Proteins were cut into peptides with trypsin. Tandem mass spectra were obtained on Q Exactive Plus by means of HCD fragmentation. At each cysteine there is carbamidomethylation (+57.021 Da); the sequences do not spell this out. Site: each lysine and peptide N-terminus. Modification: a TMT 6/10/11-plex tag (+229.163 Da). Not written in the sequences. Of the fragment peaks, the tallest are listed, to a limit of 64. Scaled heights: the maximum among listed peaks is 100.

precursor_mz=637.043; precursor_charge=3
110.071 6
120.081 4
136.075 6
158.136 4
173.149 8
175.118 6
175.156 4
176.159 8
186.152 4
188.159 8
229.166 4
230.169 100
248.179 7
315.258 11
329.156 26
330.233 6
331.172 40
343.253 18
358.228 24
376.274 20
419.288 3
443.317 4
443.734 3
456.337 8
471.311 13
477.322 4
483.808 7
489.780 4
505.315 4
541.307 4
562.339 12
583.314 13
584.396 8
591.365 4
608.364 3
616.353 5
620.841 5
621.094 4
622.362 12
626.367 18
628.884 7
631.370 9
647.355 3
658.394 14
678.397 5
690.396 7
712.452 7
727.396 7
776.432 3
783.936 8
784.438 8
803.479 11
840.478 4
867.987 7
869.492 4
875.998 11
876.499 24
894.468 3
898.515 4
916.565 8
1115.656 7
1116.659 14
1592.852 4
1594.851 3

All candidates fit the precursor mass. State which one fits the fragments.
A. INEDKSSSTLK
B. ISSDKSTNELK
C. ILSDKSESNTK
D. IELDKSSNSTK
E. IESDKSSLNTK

C: ILSDKSESNTK.

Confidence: secure, 99%
Peak identities:
230.169 → intact tag
376.274 → y1
626.367 → y7²⁺
343.253 → b1
658.394 → b4
315.258 → a1
631.370 → precursor-NH3³⁺
784.438 → y10²⁺ M+1
456.337 → b2
783.936 → y10²⁺
727.396 → y9²⁺
678.397 → y4
477.322 → y2
591.365 → y3
647.355 → internal SDKS
894.468 → y6